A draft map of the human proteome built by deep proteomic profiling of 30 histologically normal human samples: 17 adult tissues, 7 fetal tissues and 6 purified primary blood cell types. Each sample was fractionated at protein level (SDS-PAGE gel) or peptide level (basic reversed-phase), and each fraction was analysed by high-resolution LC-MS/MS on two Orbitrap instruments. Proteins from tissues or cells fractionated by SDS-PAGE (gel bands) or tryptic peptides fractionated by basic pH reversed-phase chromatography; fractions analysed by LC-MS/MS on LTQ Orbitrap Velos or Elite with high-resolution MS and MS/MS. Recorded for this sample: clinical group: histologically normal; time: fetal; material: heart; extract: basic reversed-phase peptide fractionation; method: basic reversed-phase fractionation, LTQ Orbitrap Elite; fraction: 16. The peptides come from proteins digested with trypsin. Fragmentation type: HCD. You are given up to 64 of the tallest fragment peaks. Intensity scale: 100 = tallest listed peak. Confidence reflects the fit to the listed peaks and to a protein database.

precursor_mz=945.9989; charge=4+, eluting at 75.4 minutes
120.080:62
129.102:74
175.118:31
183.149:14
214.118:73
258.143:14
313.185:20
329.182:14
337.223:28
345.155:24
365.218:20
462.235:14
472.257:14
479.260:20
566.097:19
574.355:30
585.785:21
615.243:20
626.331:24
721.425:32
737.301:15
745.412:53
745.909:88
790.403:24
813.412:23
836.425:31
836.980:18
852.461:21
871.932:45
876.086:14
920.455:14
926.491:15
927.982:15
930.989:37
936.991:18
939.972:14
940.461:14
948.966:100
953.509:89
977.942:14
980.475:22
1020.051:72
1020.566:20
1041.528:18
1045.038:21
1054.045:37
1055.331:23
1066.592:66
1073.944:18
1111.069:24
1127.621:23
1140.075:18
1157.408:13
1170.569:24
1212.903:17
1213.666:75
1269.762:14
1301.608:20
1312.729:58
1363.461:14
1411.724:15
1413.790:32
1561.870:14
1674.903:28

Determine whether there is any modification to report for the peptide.
No, nothing to report.

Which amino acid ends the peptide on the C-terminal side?
Lysine (K)

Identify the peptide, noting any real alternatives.
1. VNVKNEEIDEMIKEAPGPINFTVFLTMFGEKLK (0.99)

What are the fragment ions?
y5 574.355, y6 721.425, y7 852.461, y8 953.509, y9 1066.592, y10 1213.666, y11 1312.729, y12 1413.790, y14 1674.903, y18^2+ 1020.051, b2 214.118, b3 313.185, b7 813.412, b8 926.491, b9 1041.528, b10 1170.569, b10^2+ 585.785, b11 1301.608, b14^2+ 836.425, b15^2+ 871.932, b16^2+ 920.455, b17^2+ 948.966, b19^2+ 1054.045, b20^2+ 1111.069, y1-H2O 129.102, b17-H2O^2+ 939.972, b17-NH3^2+ 940.461, b19-H2O^2+ 1045.038, internal KE 258.143, internal KEA 329.182, internal PGPI 365.218, internal NFTV 462.235, internal PINF 472.257, internal PGPIN 479.260, internal PGPINF 626.331, immonium F 120.080

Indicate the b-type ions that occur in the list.
b2, b3, b7, b8, b9, b10, b11, b14, b15, b16, b17, b19 and b20.

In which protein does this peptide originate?
Myosin regulatory light chain 2, ventricular/cardiac muscle isoform (MYL2, P10916), residues 59 to 91.